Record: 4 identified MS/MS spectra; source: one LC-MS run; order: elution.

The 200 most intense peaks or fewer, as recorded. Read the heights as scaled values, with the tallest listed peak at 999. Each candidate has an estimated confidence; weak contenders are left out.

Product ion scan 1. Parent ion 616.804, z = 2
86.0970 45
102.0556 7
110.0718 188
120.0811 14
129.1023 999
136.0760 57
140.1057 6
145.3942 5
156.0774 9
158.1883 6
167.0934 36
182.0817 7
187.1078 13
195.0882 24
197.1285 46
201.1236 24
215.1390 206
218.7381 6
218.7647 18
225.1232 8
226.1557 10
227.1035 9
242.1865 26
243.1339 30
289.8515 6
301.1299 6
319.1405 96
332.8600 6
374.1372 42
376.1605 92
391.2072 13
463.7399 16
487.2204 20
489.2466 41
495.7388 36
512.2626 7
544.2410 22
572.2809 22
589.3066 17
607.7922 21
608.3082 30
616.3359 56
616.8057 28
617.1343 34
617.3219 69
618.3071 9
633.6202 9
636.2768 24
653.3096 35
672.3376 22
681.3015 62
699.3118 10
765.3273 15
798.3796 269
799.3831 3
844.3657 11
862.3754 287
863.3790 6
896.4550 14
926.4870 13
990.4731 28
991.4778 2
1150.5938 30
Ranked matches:
- EIKPEM(ox)IGHY	confident, 99%
Bonds covered: 8 of 9
Peaks accounted for:
  862.38 y7
  798.38 y7-CH4SO
  215.14 a2
  110.07 imm(H)
  319.14 y2
  376.16 y3
  681.30 PEM(ox)IGH internal
  136.08 imm(Y)
  86.10 imm(L/I)
  374.14 PEM(ox) internal
  489.25 y4
  495.74 y8++
  243.13 b2
  616.81 p++
  990.47 y8
  636.28 y5
  572.28 y5-CH4SO
  544.24 PEM(ox)IG internal
  607.79 p-H2O++
  487.22 y8-NH3++
  463.74 y8-CH4SO++
  765.33 y6
  896.46 b8-H2O
  844.37 y7-H2O
  225.12 b2-H2O
  182.08 y1
  102.06 a1
  301.13 y2-H2O
  863.38 y7 13C
  799.38 y7-CH4SO 13C
  991.48 y8 13C

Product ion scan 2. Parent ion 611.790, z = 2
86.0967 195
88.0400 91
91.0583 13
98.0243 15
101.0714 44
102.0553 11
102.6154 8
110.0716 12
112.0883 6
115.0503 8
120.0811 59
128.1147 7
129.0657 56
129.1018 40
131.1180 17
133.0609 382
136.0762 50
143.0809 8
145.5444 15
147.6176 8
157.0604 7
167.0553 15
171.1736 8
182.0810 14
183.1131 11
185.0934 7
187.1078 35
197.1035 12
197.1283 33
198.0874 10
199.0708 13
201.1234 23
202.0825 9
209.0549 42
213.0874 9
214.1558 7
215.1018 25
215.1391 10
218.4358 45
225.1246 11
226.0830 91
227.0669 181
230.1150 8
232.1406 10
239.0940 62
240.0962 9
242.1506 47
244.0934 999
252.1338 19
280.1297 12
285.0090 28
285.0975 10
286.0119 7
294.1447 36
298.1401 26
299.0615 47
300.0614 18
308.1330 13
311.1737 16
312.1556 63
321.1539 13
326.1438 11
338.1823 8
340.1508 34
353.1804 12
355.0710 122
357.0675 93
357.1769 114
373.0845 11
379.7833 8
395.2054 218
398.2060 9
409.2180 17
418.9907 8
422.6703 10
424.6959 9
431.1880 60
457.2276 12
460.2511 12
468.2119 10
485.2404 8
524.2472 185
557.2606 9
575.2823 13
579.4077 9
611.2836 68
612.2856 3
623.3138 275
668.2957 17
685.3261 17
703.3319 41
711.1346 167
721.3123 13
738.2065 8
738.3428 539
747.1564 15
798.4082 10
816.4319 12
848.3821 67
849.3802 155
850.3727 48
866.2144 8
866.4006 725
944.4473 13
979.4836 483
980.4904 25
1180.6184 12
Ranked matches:
- DQIQDVEGRY	confident, 99%
Bonds covered: 8 of 9
Peaks accounted for:
  244.09 b2
  866.40 y7
  738.34 y6
  979.48 y8
  623.31 y5
  395.21 y3
  86.10 imm(L/I)
  524.25 y4
  227.07 b2-NH3
  849.38 y7-NH3
  357.18 b3
  226.08 b2-H2O
  88.04 a1
  848.38 y7-H2O
  136.08 imm(Y)
  242.15 QI internal
  101.07 imm(Q)
  187.11 DV-CO internal
  340.15 b3-NH3
  980.49 y8 13C
  215.10 DV internal
  182.08 y1
  721.31 y6-NH3
  321.15 y2-NH3
  102.06 imm(E)
  468.21 b4-NH3
  424.70 y7-H2O++
  338.18 y2
  485.24 b4
  214.16 QI-CO internal
  112.09 imm(R-NH3)

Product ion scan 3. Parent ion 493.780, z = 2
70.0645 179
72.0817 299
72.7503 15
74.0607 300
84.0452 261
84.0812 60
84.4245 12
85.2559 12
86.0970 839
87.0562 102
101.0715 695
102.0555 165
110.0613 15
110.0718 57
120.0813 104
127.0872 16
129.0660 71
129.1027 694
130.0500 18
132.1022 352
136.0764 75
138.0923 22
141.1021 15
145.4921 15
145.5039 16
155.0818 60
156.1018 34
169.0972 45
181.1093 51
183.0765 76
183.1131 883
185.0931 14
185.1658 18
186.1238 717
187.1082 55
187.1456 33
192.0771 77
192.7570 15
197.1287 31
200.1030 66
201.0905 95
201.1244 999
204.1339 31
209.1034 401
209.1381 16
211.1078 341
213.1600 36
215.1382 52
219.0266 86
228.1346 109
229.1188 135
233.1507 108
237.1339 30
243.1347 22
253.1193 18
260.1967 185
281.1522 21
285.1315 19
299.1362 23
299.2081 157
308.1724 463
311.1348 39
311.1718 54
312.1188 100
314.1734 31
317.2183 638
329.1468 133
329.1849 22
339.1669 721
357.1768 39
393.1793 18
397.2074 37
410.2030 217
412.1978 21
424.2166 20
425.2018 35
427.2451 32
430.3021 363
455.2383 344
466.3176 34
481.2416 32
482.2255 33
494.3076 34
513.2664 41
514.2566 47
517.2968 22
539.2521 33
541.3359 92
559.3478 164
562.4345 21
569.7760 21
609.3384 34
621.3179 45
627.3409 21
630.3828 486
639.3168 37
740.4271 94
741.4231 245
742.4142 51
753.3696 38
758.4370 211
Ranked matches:
- EVQAEIGKL	confident, 99%
Bonds covered: 7 of 8
Peaks accounted for:
  201.12 a2
  86.10 imm(L/I)
  339.17 b3-H2O
  186.12 GK internal
  101.07 imm(Q)
  317.22 y3
  630.38 y6
  430.30 y4
  132.10 y1
  211.11 b2-H2O
  72.08 imm(V)
  84.05 imm(E-H2O)
  410.20 b4-H2O
  758.44 y7
  260.20 y2
  102.06 a1
  559.35 y5
  299.21 y3-H2O
  229.12 b2
  329.15 QAE internal
  228.13 VQ internal
  740.43 y7-H2O
  541.34 y5-H2O
  200.10 QA internal
  84.08 imm(K-NH3)
  215.14 EI-CO internal
  357.18 b3
  311.13 QAE-H2O internal
  314.17 AEI internal
  243.13 EI internal
  329.18 a3

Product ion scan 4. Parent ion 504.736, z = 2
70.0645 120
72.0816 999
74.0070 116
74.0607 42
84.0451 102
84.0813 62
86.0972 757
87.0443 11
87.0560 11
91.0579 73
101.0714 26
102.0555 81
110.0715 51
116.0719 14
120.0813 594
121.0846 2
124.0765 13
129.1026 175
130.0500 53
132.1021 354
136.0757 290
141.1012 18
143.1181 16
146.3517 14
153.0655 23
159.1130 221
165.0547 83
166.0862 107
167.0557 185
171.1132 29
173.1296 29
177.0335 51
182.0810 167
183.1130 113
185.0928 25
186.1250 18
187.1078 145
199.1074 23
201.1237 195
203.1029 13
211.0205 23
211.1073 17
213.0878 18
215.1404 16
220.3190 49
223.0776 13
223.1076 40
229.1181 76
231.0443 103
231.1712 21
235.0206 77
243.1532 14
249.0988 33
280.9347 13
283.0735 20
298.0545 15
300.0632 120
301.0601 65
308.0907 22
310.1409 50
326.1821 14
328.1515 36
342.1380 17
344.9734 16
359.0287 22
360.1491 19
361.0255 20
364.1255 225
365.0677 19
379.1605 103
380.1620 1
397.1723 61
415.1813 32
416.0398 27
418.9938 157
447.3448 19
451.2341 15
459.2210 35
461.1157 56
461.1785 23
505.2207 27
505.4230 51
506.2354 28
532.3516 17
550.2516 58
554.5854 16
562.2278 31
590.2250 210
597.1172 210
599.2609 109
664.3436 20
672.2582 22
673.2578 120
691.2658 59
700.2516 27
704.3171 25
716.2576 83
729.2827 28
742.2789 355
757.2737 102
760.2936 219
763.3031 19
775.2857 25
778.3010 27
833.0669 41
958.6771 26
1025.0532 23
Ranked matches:
- (pyro)-QHDPETSVL	confident, 99%
Bonds covered: 7 of 8
Peaks accounted for:
  72.08 imm(V)
  86.10 imm(L/I)
  132.10 y1
  364.13 b3
  760.29 b7-H2O
  590.23 b5
  673.26 b6-H2O
  70.06 imm(P)
  84.05 a1
  102.06 imm(E)
  691.27 b6
  110.07 imm(H)
  310.14 PET-H2O internal
  74.06 imm(T)
  328.15 PET internal
  249.10 b2
  415.18 PETS internal
  562.23 a5
  778.30 b7
  101.07 imm(Q)
  461.18 b4
  231.17 y2

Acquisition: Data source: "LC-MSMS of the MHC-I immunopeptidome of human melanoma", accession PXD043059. Species of origin: Homo sapiens. Tissue or cell lysis in CHAPS buffer, MHC I immunoprecipitation with W6/32 antibody beads, acid elution, C18 stage-tip peptide isolation; nanoLC-MS/MS on Orbitrap (Q Exactive HF / HF-X), positive mode, data-dependent acquisition. Recorded for this sample: extract: MHC class I immunoprecipitated peptides. Data were acquired on peptides that had not been treated with a protease.